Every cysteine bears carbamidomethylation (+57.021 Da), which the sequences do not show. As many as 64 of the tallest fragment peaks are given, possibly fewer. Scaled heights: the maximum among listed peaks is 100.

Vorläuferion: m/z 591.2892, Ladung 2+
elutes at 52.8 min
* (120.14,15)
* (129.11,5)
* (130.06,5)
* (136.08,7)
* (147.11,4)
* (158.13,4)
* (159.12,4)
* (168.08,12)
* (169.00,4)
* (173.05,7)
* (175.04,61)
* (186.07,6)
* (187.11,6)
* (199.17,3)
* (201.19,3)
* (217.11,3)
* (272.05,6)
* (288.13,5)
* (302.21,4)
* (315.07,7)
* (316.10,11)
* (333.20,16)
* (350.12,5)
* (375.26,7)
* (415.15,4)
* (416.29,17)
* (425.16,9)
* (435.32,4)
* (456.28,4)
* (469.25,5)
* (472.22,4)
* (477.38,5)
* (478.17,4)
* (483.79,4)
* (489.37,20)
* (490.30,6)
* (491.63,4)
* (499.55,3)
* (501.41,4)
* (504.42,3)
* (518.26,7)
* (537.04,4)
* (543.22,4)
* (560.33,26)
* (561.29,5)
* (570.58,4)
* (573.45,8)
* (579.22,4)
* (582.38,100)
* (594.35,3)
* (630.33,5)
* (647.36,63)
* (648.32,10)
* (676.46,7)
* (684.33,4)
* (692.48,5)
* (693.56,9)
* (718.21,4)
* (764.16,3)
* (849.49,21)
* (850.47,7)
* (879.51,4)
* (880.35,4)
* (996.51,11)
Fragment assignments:
mz,ion
175.04,y1
288.13,y2
375.26,y3
489.37,y4
849.49,y7
425.16,y7++
996.51,y8
186.07,b2
333.20,b3
416.29,y7-H2O++
168.08,b2-H2O
316.10,b3-NH3
582.38,precursor-H2O++
120.14,immonium F
490.30,y4 13C
850.47,y7 13C
Candidate: QGFWSSNSLR
Match confidence: 99%
Alternatives: none
Molecular formula: C52H76N16O16
Precursor mass error: +1.1 ppm
Bonds covered: 6 of 9
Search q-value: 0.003
Source protein: Biopolymer transport protein ExbB (N4G62_08375, A0ABU5LQ24)
Protein positions: 69-78
Measured neutral mass: 1180.564 Da
Residues whose order the peaks leave open: Q1-G2, W4-S6

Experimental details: The study's record names Rhizobium sp. Leaf68 and Sphingomonas sp. Leaf257. Digested with trypsin. Instrument: Orbitrap Fusion; fragmentation: HCD. Low-resolution MS/MS; allow 0.5 m/z on fragment masses.